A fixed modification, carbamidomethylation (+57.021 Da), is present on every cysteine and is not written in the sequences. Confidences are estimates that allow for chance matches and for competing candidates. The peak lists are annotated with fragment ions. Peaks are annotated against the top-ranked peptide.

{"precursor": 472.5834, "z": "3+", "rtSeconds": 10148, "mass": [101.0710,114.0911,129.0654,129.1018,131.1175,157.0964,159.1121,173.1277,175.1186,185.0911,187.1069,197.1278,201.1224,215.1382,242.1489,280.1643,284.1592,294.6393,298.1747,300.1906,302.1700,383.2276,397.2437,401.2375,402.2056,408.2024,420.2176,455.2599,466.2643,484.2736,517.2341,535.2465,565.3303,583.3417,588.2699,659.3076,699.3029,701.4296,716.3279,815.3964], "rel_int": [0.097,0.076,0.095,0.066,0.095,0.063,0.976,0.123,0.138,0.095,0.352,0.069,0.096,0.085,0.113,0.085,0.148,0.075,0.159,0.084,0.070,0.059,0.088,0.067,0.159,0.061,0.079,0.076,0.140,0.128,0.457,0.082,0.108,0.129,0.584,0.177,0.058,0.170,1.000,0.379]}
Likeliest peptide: unidentified

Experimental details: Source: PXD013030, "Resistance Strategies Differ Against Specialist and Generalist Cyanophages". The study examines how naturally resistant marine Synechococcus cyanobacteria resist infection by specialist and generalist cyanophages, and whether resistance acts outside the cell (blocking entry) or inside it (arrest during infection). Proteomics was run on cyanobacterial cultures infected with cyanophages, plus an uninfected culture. Recorded for this sample: organism: Synechococcus; treatment: cyanophage infection. Protein cleavage by trypsin. How were the spectra acquired? On Q Exactive, using HCD.